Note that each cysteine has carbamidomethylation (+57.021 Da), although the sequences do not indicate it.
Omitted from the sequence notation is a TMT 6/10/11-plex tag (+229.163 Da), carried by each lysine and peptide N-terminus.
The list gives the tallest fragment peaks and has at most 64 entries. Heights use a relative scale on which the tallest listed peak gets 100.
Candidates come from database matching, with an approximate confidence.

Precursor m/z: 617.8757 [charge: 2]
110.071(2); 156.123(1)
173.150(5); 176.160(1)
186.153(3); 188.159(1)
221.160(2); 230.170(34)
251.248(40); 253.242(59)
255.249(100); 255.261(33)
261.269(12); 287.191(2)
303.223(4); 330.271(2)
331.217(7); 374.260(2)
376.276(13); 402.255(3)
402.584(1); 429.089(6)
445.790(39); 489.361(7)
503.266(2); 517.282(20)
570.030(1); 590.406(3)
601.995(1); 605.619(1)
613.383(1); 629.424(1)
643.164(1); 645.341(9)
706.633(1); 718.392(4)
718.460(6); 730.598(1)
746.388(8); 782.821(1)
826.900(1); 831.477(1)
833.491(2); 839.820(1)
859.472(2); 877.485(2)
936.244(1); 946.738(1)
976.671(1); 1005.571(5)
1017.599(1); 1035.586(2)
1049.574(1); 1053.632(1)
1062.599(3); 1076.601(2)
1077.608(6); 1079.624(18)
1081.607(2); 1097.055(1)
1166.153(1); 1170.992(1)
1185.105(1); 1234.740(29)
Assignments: 376.276 [y1 +K], 489.361 [y2 +I], 590.406 [y3 +T], 718.460 [y4 +Q], 833.491 [y5 +D], 331.217 [b1 +T], 402.255 [b2 +A], 517.282 [b3 +D], 645.341 [b4 +Q], 746.388 [b5 +T], 859.472 [b6 +I], 303.223 [a1], 374.260 [a2], 718.392 [a5], 831.477 [a6], 1234.740 [parent], 230.170 [tag ion]
Best hit: TADQTIK (near certain)
Formula: C48[13C]8H97N11[15N]2O17
Calculated monoisotopic mass: 1233.7334 Da
Precursor error: +2.8 ppm
Bonds covered: 6 of 6
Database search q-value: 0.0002
Protein: Sepiapterin reductase (A0A3Q2CKN0)
Location: 217-223
Precursor neutral mass: 1233.737 Da

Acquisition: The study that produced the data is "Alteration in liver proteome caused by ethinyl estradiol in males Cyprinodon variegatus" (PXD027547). This sample is of Cyprinodon variegatus origin. Liver proteins extracted in urea/thiourea/CHAPS by sonication, acetone precipitated, trypsin digested, TMT10-plex labelled, pooled, high-pH reversed-phase fractionated into 8 fractions; nanoLC (EASY-nLC) ESI-MS/MS on LTQ Orbitrap Elite. Proteins were digested with trypsin. The peptides were measured on LTQ Orbitrap Elite.